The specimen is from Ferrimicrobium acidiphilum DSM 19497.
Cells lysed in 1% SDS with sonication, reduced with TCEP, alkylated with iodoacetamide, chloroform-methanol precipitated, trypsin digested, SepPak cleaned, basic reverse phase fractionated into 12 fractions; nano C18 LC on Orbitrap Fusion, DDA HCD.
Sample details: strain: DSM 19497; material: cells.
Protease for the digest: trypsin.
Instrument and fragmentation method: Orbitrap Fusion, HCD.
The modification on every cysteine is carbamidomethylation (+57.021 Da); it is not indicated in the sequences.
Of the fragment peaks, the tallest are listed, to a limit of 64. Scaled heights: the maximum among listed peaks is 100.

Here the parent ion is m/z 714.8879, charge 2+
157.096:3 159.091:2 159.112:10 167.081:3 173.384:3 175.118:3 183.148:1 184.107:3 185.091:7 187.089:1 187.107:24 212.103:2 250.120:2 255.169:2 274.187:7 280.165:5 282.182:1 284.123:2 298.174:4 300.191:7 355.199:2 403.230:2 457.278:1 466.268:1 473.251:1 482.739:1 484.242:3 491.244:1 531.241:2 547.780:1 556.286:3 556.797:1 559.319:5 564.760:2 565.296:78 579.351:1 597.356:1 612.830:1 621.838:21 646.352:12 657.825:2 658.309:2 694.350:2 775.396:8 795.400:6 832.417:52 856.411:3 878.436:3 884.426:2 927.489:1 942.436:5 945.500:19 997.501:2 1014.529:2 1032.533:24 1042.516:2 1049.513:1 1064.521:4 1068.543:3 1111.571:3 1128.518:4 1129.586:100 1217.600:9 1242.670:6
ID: SVLPSLGESGVEVR, 0.99
Monoisotopic mass: 1427.7620 Da
Explained intensity: 84%
Cleavages seen: 11 of 13
Protein match: Helicase IV (helD, A0A0D8FYP0)
Position in protein: 265-278
Species: Ferrimicrobium acidiphilum
Precursor neutral mass: 1427.761 Da
Order not shown by the fragments: S1-V2, G10-V11
Labelled peaks: int(GV) at 157.096 | a2 at 159.112 | int(PS-18) at 167.081 | y1 at 175.118 | int(PS) at 185.091 | b2 at 187.107 | y2 at 274.187 | int(LPS-18) at 280.165 | b3-18 at 282.182 | int(LPS) at 298.174 | b3 at 300.191 | int(PSLG) at 355.199 | y3 at 403.230 | b5-18 at 466.268 | y9^2+ at 473.251 | int(PSLGE) at 484.242 | y11-18^2+ at 556.286 | y5 at 559.319 | y11^2+ at 565.296 | b6-18 at 579.351 | b6 at 597.356 | y12-18^2+ at 612.830 | y12^2+ at 621.838 | y6 at 646.352 | y7 at 775.396 | y8 at 832.417 | y9 at 945.500 | y10-18 at 1014.529 | y10 at 1032.533 | y11-18 at 1111.571 | y11 at 1129.586 | y12 at 1242.670